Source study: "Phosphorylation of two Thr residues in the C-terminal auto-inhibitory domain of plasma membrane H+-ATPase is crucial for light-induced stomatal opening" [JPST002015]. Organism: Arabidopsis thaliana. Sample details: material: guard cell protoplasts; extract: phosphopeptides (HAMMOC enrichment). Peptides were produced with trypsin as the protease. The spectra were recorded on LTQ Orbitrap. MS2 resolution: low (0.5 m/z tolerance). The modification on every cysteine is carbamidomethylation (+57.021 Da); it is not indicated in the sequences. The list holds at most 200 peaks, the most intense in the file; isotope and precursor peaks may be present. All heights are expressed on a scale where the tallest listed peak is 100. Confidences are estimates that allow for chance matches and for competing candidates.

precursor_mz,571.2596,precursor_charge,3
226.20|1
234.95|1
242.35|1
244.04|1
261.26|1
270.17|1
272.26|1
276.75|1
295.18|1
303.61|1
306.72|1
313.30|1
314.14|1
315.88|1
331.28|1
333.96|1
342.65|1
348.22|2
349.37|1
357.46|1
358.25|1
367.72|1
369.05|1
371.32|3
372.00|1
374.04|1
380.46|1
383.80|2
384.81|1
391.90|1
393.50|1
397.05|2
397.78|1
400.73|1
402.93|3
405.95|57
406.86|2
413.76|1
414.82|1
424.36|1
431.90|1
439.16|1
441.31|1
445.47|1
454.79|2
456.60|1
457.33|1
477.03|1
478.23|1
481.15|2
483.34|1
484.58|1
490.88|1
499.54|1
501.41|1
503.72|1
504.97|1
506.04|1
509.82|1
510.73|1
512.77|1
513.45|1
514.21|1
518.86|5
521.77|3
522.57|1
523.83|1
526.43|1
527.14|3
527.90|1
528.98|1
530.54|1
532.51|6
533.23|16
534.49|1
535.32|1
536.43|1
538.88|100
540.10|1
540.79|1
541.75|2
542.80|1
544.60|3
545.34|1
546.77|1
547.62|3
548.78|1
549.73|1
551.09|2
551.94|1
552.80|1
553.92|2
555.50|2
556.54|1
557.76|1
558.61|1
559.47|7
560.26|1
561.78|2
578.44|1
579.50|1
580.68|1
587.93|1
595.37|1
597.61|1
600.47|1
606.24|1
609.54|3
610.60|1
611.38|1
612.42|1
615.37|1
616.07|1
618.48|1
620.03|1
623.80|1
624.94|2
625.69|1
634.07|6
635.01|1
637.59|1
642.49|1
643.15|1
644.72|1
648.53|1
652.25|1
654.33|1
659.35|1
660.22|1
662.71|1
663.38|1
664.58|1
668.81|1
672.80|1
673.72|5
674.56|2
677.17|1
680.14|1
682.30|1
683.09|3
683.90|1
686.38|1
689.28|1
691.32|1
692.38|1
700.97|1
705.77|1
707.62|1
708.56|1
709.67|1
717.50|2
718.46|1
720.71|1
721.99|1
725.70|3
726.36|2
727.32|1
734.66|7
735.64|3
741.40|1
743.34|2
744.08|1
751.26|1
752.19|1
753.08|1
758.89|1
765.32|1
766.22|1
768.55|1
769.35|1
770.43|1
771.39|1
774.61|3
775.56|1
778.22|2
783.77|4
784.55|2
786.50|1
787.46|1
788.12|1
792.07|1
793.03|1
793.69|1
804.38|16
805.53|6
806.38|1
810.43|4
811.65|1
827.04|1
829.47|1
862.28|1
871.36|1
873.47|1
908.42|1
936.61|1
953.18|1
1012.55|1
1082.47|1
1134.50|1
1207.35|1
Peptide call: RLGREES(+79.97)PETESNK - 0.99
Elemental formula: C65H111N22O30P
Mass error: -0.3 ppm
Matched intensity: 55%
Measured neutral mass: 1710.757 Da
Annotation:
b6(2+): 371.32
y7(2+): 402.93
b7-H3PO4(2+): 405.95
b9-H3PO4(2+): 518.86
precursor-H3PO4(3+): 538.88
b11-H3PO4(2+): 634.07
b11(2+): 683.09
b12-H2O(2+): 717.50
b12(2+): 726.36
b13-H3PO4(2+): 734.66
y7: 804.38
y7 iso1: 805.53
b7-H3PO4: 810.43